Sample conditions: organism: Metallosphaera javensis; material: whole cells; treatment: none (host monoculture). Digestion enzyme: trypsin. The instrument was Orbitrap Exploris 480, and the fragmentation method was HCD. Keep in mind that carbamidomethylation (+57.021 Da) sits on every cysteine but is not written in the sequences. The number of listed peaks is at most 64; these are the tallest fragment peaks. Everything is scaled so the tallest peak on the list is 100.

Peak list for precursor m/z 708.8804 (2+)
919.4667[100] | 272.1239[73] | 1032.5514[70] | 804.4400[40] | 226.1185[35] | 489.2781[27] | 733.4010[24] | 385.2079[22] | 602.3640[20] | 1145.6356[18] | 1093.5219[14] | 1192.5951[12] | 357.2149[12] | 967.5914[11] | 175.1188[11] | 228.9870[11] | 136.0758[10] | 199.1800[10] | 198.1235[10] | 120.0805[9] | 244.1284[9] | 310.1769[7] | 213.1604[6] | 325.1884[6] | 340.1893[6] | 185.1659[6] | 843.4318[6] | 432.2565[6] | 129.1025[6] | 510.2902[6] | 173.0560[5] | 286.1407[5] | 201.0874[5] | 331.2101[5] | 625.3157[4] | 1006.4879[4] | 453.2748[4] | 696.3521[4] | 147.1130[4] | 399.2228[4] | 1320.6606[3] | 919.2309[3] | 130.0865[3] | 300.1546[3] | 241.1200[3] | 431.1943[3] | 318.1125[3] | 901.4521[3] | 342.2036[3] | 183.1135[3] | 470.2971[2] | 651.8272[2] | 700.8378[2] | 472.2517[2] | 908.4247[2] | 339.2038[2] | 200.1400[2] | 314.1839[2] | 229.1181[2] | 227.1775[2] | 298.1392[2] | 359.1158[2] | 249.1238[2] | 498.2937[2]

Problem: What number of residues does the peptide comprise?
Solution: Number of residues: 14.

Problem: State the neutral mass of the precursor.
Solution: The m/z less the proton mass (1.00728), all multiplied by 2, is 1415.746 Da.

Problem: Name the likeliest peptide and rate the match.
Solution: ADVLVDAMLGTGVR, 99%

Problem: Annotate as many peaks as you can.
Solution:
919.4667  y(9)
804.4400  y(8)
489.2781  y(5)
733.4010  y(7)
602.3640  y(6)
175.1188  y(1)
432.2565  y(4)
286.1407  b(3)
331.2101  y(3)
399.2228  b(4)
431.1943  internal-DAML
318.1125  internal-DAM
901.4521  y(9)-H2O
470.2971  a(5)
472.2517  y(5)-NH3
314.1839  y(3)-NH3
498.2937  b(5)

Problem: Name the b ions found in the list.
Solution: b3, b4 and b5.

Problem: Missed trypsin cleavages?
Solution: It has none.